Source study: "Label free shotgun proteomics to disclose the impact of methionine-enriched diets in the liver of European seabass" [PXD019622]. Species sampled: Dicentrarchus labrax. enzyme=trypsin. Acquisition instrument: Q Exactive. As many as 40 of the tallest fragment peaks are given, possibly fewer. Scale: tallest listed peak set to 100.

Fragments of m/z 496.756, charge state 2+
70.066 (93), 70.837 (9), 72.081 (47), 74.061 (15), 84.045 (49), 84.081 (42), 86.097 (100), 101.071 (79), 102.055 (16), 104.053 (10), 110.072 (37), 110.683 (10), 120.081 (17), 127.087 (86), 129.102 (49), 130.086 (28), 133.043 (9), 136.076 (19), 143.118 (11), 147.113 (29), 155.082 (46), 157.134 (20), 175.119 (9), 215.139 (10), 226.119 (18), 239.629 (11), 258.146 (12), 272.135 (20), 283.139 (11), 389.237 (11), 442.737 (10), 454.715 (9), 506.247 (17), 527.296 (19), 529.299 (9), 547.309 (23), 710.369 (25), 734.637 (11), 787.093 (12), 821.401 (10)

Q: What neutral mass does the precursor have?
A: It comes to 991.497 Da, via (m/z − 1.00728) × 2.

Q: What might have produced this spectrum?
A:
1) GPQYGTLEK, 99%

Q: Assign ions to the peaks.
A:
147.113  y_1
389.237  y_3
547.309  y_5
710.369  y_6
155.082  b_2
283.139  b_3
129.102  y_1-H2O
130.086  y_1-NH3
258.146  y_2-H2O
529.299  y_5-H2O
821.401  y_7-NH3
127.087  a_2
215.139  TL internal
226.119  PQ internal
70.066  P immonium
74.061  T immonium
84.045  E-H2O immonium
84.081  K-NH3 immonium
86.097  L/I immonium
101.071  Q immonium
102.055  E immonium
136.076  Y immonium

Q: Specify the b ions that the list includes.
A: b2 and b3.

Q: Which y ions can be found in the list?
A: y1, y3, y5 and y6.

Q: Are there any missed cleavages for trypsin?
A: It has none.